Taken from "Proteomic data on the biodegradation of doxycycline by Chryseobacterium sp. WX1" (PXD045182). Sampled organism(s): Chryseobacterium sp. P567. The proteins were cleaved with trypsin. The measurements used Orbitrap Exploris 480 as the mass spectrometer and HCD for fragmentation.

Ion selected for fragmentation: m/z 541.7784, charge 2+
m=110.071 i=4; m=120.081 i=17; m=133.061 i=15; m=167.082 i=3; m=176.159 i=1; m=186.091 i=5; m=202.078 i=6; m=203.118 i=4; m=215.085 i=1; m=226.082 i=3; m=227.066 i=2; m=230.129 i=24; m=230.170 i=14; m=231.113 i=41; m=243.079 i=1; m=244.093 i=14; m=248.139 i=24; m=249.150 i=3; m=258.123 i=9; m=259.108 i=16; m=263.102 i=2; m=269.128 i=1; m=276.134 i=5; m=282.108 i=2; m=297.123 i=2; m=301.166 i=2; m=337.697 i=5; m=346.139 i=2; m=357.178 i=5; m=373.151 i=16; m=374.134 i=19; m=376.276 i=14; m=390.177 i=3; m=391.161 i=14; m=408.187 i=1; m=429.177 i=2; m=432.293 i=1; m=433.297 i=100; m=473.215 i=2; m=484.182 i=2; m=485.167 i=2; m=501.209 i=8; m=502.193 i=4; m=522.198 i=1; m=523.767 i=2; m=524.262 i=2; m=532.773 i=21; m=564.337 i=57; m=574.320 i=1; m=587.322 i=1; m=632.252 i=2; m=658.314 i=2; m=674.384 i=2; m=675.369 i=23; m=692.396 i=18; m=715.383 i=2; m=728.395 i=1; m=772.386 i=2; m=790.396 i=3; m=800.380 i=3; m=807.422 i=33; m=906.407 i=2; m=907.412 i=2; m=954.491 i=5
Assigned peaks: 433.297 -> y2; 564.337 -> y3; 807.422 -> y5; 248.139 -> a2; 675.369 -> y4-NH3; 532.773 -> precursor-H2O(2+); 374.134 -> b3-NH3; 692.396 -> y4; 120.081 -> immonium F; 373.151 -> b3-H2O; 259.108 -> b2-NH3; 244.093 -> int DQ; 230.170 -> cleaved tag; 391.161 -> b3; 376.276 -> y1; 258.123 -> b2-H2O; 501.209 -> b4-H2O; 954.491 -> y6; 276.134 -> b2; 502.193 -> b4-NH3; 790.396 -> y5-NH3; 674.384 -> y4-H2O; 263.102 -> int FD; 632.252 -> b5-H2O; 522.198 -> int FDQM
Ranked matches:
  QFDQMGK(+229.16), 99%
Modifications: a TMT 6/10/11-plex tag on K7
Formula: C44[13C]4H76N11[15N]O14S
Precursor mass error: -0.6 ppm
Cleavages seen: 6 of 6
Observed mass: 1081.542 Da
Stretches of unproven order: none